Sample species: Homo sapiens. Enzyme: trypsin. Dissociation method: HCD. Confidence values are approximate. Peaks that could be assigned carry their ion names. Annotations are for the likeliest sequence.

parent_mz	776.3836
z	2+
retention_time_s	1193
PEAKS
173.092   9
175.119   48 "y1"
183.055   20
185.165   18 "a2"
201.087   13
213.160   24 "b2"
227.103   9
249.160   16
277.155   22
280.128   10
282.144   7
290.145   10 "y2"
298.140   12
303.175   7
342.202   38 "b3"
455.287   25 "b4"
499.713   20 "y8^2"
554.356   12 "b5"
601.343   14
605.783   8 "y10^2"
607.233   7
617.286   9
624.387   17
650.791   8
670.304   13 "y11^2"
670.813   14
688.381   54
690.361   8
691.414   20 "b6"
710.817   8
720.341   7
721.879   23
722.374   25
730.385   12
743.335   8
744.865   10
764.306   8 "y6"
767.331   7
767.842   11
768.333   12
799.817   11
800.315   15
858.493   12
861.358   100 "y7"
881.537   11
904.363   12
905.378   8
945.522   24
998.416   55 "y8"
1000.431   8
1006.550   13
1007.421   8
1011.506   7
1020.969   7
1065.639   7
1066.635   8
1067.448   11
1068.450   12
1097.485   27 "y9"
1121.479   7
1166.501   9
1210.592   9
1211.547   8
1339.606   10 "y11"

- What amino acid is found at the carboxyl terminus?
  R (arginine).

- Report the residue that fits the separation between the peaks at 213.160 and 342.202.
  A difference of 129.042 is observed; it matches glutamate (E), residue mass 129.043.

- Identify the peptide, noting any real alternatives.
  {"LVEIVHPSQ(+0.98)EEDR": 0.99}